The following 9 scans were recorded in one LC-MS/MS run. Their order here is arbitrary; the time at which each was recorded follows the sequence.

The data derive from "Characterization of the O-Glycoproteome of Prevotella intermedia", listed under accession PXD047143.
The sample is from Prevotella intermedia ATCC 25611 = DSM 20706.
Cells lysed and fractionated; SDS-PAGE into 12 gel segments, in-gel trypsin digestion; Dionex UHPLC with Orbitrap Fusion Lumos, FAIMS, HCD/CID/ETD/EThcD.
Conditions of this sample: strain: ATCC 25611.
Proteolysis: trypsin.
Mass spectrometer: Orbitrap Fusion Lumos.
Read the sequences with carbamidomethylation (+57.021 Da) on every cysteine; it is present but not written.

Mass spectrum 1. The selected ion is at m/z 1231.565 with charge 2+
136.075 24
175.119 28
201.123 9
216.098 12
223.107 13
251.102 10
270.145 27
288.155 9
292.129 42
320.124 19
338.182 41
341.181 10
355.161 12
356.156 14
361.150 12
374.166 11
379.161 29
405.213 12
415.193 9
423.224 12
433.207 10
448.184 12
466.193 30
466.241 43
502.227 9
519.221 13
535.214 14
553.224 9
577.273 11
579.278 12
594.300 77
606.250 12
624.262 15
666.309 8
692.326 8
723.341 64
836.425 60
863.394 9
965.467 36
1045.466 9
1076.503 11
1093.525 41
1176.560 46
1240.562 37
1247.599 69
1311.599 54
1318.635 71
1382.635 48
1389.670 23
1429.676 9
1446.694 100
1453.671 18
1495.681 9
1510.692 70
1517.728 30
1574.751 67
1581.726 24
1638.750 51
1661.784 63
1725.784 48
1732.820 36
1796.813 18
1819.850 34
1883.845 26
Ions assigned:
mz,ion
136.075,imm Y
175.119,y1
201.123,b2
216.098,internal QS
223.107,internal SY-CO
251.102,internal SY
270.145,b3-H2O
288.155,b3
292.129,internal YQ
338.182,y2
361.150,internal AAAM[Oxidation]
374.166,internal QSAS
379.161,internal SYQ
433.207,b4-H2O
466.193,internal SSYQ
466.241,y3
577.273,y4-NH3
579.278,b5
594.300,y4
666.309,b6
723.341,y5
836.425,y6
863.394,y16^2+
965.467,y7
1076.503,y8-NH3
1093.525,y8
1176.560,y9-CH4SO
1240.562,y9
1247.599,y10-CH4SO
1311.599,y10
1318.635,y11-CH4SO
1382.635,y11
1389.670,y12-CH4SO
1446.694,y13-CH4SO
1453.671,y12
1510.692,y13
1517.728,y14-CH4SO
1574.751,y15-CH4SO
1581.726,y14
1638.750,y15
1661.784,y16-CH4SO
1725.784,y16
1732.820,y17-CH4SO
1796.813,y17
1819.850,y18-CH4SO
1883.845,y18
Sequences that fit:
1. ISSYQSASGAGAAAM[Oxidation]QELEQQYR (0.99)
RT (min): 38.0

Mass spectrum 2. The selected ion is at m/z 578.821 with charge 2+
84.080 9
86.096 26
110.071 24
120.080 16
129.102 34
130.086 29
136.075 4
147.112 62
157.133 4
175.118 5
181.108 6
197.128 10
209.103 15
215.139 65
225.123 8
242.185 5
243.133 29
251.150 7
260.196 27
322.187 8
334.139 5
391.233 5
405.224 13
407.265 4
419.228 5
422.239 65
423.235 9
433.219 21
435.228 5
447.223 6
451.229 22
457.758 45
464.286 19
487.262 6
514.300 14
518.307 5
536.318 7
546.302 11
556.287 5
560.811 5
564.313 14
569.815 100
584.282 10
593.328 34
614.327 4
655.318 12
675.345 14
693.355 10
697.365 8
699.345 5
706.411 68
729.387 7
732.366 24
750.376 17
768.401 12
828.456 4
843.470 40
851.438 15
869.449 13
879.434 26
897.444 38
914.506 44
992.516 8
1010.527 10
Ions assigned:
mz,ion
84.080,imm K-NH3
86.096,imm L/I
110.071,imm H
120.080,imm F
129.102,y1-H2O
130.086,y1-NH3
147.112,y1
181.108,internal AH-CO
209.103,internal AH
215.139,a2
225.123,b2-H2O
242.185,y2-H2O
243.133,b2
251.150,internal HL
260.196,y2
322.187,internal LAH
334.139,internal EGF
407.265,y3
422.239,y7^2+
423.235,a4
433.219,b4-H2O
447.223,internal LEGF
451.229,b4
457.758,y8^2+
464.286,y4
514.300,y9^2+
536.318,a5
546.302,b5-H2O
564.313,b5
569.815,precursor-H2O^2+
593.328,y5
675.345,b6-H2O
693.355,b6
706.411,y6
732.366,b7-H2O
750.376,b7
843.470,y7
869.449,a8
879.434,b8-H2O
897.444,b8
914.506,y8
992.516,b9-H2O
1010.527,b9
Sequences that fit:
1. ELAHLEGFLK (0.99)
RT (min): 38.2

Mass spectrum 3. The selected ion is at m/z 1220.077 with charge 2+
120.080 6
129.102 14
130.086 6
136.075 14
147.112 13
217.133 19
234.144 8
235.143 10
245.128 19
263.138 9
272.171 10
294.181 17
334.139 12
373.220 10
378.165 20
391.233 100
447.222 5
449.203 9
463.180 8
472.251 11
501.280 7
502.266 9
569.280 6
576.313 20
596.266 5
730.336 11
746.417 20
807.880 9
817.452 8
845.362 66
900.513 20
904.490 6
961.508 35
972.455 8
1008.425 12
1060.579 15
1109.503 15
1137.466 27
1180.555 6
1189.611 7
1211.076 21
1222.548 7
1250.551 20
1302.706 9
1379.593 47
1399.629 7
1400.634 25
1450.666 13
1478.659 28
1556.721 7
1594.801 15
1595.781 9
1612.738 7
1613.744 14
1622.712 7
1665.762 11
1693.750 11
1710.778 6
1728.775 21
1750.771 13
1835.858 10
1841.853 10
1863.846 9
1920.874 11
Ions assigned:
mz,ion
120.080,imm F
129.102,y1-H2O
130.086,y1-NH3
136.075,imm Y
147.112,y1
217.133,internal PF-CO
245.128,internal PF
294.181,y2
373.220,y3-H2O
391.233,y3
472.251,b4
501.280,y4-H2O
502.266,y4-NH3
576.313,y5
730.336,b6
746.417,y7
817.452,y8
845.362,b7
904.490,y9
961.508,y10
1008.425,b8
1060.579,y11
1137.466,b9
1189.611,y12
1211.076,precursor-H2O^2+
1222.548,a10
1250.551,b10
1302.706,y13
1379.593,b11
1450.666,a12
1478.659,b12
1594.801,y15
1622.712,b14
1665.762,a15
1693.750,b15
1750.771,b16
1835.858,a17
1863.846,b17
1920.874,b18
Sequences that fit:
1. LSRDEEDYELEVGSAGLGQPFK (0.90)
RT (min): 43.0

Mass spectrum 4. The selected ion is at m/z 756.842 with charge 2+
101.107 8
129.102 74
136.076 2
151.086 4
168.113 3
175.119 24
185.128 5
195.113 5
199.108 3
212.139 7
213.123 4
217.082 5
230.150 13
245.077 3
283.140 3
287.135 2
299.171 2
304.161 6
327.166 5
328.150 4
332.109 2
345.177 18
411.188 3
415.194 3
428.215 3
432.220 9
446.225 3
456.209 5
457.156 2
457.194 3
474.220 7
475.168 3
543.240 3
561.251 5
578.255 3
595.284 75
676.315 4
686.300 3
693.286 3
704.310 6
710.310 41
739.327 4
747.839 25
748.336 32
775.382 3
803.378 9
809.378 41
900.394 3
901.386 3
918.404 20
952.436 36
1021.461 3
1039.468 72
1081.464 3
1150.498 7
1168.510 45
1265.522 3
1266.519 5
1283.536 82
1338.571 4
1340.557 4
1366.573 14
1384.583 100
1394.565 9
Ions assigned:
mz,ion
101.107,a1
136.076,imm Y
175.119,y1
212.139,b2-H2O
213.123,b2-NH3
217.082,internal TD
230.150,b2
245.077,internal DE
287.135,y2-NH3
304.161,y2
327.166,b3-H2O
328.150,b3-NH3
345.177,b3
415.194,y3-NH3
432.220,y3
446.225,a4
456.209,b4-H2O
457.194,b4-NH3
474.220,b4
475.168,internal DETE
578.255,y4-NH3
595.284,y4
676.315,a6
686.300,b6-H2O
693.286,y5-NH3
704.310,b6
710.310,y5
747.839,precursor-H2O^2+
748.336,precursor-NH3^2+
775.382,a7
803.378,b7
809.378,y6
900.394,b8-H2O
901.386,b8-NH3
918.404,b8
1021.461,y8-H2O
1039.468,y8
1081.464,b9
1150.498,y9-H2O
1168.510,y9
1265.522,y10-H2O
1266.519,y10-NH3
1283.536,y10
1338.571,b11
1366.573,y11-H2O
1384.583,y11
Sequences that fit:
1. KTDETEVDYQER (0.99)
RT (min): 23.2

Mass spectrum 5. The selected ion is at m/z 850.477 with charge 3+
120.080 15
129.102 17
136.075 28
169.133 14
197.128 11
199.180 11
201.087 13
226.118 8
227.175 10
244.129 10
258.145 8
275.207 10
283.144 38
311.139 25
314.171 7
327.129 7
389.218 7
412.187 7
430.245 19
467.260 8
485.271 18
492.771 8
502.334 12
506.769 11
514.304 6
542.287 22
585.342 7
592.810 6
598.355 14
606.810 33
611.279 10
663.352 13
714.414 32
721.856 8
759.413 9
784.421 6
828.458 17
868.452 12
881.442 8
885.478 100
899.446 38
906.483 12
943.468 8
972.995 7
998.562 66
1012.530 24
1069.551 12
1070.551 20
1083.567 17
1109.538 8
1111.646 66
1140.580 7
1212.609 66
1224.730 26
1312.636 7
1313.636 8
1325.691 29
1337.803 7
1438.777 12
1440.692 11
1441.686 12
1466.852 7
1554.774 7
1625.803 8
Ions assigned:
mz,ion
129.102,y1-H2O
199.180,internal LI-CO
201.087,internal AE
227.175,internal LI
244.129,internal DK
275.207,y2
314.171,internal IAE
327.129,internal NPD
467.260,b5-H2O
485.271,b5
502.334,y4
506.769,b10^2+
542.287,b11^2+
598.355,b6
606.810,b12^2+
663.352,b13^2+
714.414,y6
784.421,b8
828.458,y7
868.452,y8-NH3
881.442,b9-H2O
885.478,y8
899.446,b9
998.562,y9
1012.530,b10
1083.567,b11
1111.646,y10
1212.609,b12
1224.730,y11
1325.691,b13
1337.803,y12
1438.777,b14
1466.852,y13
Sequences that fit:
1. AADKVLADDIAELILIGNPDNIKK (0.99)
Probable second peptide in the scan: YFTPVFGLAIEGNAYFSNKPWK (3+, m/z 850.43): b2 311.139, b3 412.187, y3 430.245, y6 759.413, y7 906.483, y8 1069.551, y9 1140.580, y12 1440.692
RT (min): 54.1

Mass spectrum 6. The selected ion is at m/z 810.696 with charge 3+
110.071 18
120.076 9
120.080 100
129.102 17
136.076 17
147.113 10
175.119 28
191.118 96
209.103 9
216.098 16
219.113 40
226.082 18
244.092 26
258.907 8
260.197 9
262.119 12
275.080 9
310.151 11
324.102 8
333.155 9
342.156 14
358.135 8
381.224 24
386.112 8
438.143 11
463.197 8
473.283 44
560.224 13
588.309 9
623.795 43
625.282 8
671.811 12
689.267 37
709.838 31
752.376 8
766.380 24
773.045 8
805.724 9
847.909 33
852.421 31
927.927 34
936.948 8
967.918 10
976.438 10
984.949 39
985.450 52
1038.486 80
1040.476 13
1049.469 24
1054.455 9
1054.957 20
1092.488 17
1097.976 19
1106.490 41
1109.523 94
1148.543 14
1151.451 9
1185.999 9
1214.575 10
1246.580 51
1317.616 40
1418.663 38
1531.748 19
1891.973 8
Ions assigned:
mz,ion
110.071,imm H
120.080,imm F
136.076,imm Y
175.119,y1
191.118,a2
209.103,internal AH
216.098,internal NE-CO
219.113,b2
226.082,internal NE-H2O
244.092,internal NE
262.119,internal FN
275.080,internal NC
310.151,internal TAH
324.102,internal CY
333.155,b3
358.135,internal NEN
438.143,internal NCY
473.283,y4
588.309,y5
623.795,y11^2+
709.838,y13^2+
766.380,y14^2+
847.909,y15^2+
852.421,y7
927.927,y16^2+
976.438,y17-NH3^2+
984.949,y17^2+
985.450,y17^2+ 13C
1038.486,y9
1049.469,y18^2+
1092.488,y10-NH3
1097.976,y19-NH3^2+
1106.490,y19^2+
1109.523,y10
1246.580,y11
1317.616,y12
1418.663,y13
1531.748,y14
Sequences that fit:
1. AFNENCYLTAHAGETYDNIAR (0.99)
RT (min): 37.1

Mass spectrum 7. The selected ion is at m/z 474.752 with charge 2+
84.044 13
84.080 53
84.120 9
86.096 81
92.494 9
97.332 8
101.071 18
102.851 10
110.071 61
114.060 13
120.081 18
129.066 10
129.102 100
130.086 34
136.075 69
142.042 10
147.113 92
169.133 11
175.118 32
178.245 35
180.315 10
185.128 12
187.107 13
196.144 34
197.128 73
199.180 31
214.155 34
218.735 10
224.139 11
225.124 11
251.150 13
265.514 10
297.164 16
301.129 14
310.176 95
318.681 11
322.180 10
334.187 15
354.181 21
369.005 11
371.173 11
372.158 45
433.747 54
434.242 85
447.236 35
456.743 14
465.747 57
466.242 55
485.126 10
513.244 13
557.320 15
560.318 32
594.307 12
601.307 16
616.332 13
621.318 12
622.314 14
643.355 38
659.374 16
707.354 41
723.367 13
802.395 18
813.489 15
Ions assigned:
mz,ion
84.044,imm Q-NH3
84.080,imm K-NH3
86.096,imm L/I
101.071,a1
110.071,imm H
129.102,y1-H2O
130.086,y1-NH3
136.075,imm Y
147.113,y1
214.155,a2
224.139,b2-H2O
225.124,b2-NH3
251.150,internal LH
301.129,internal HY
310.176,y2
322.180,y5-CH4SO^2+
354.181,y5^2+
371.173,b3-H2O
372.158,b3-NH3
447.236,y3
465.747,precursor-H2O^2+
466.242,precursor-NH3^2+
560.318,y4
621.318,b5-H2O
643.355,y5-CH4SO
707.354,y5
802.395,b6
Sequences that fit:
1. QIM[Oxidation]LHYK (0.99)
RT (min): 24.2

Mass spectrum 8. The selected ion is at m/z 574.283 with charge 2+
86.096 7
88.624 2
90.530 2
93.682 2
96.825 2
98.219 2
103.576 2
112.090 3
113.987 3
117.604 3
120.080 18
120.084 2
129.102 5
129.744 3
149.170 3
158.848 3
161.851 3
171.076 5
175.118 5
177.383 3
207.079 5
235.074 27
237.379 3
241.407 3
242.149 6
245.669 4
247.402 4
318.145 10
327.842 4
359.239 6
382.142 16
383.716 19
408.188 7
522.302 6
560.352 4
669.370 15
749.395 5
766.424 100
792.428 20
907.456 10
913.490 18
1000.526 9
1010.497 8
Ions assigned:
mz,ion
86.096,imm L/I
120.080,imm F
171.076,b2-CH4SO
175.118,y1
207.079,a2
235.074,b2
318.145,b3-CH4SO
359.239,y3
382.142,b3
383.716,y6^2+
408.188,internal PFY
522.302,y4
669.370,y5
749.395,y6-NH3
766.424,y6
913.490,y7
1000.526,y8
Sequences that fit:
1. M[Oxidation]SFPFYIAR (0.99)
RT (min): 43.8

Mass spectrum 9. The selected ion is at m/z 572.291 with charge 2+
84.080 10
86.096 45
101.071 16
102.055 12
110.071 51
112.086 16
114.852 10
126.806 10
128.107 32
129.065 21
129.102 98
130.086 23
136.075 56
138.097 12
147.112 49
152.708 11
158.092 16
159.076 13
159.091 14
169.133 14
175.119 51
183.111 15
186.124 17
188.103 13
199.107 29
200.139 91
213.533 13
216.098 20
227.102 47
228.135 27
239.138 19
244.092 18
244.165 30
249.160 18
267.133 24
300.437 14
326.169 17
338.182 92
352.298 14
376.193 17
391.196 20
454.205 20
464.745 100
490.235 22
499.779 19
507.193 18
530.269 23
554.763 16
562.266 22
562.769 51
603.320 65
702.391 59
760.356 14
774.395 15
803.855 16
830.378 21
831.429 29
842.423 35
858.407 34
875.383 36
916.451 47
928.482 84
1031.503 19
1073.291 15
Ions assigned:
mz,ion
86.096,imm L/I
102.055,imm E
112.086,imm R-NH3
158.092,y1-NH3
175.119,y1
188.103,a2
216.098,b2
326.169,internal PEV
376.193,y3
464.745,y8^2+
490.235,y4
603.320,y5
702.391,y6
831.429,y7
928.482,y8
Sequences that fit:
1. TNPEVLNNSR (0.99)
RT (min): 23.6